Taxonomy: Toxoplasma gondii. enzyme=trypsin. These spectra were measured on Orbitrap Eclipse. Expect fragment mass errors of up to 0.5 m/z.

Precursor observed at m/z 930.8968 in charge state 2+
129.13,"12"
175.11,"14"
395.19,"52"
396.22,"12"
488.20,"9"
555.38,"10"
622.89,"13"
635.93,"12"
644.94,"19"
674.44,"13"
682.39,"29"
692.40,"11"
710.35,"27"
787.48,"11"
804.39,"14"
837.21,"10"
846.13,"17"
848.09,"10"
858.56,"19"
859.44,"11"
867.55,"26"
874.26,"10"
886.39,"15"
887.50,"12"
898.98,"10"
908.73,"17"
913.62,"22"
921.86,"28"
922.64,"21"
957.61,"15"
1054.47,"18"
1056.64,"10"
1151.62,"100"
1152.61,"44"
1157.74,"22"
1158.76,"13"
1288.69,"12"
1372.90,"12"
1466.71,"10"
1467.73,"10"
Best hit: LGTEGDHPSYMYDGYR, 0.99
Molecular formula: C81H113N21O28S | Monoisotopic mass: 1859.7785 Da | Precursor mass error: +0.3 ppm | Share of listed intensity explained: 58% | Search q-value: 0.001 | Protein match: Uncharacterized protein (TGME49_258090, S8GBZ2) | Protein positions: 835-850 | Observed mass: 1859.779 Da | Order not shown by the fragments: L1-G2, T3-D6, S9-Y10, M11-D13, G14-Y15
Ions assigned:
m/z 175.11: y1
m/z 395.19: y3
m/z 396.22: y3 isotope
m/z 555.38: b6-H2O
m/z 635.93: y10-H2O++
m/z 644.94: y10++
m/z 682.39: a7
m/z 692.40: b7-H2O
m/z 710.35: b7
m/z 804.39: y6
m/z 846.13: y14++
m/z 921.86: p-H2O++
m/z 1054.47: y8
m/z 1151.62: y9
m/z 1152.61: y9 isotope
m/z 1288.69: y10
m/z 1466.71: b13
m/z 1467.73: b13 isotope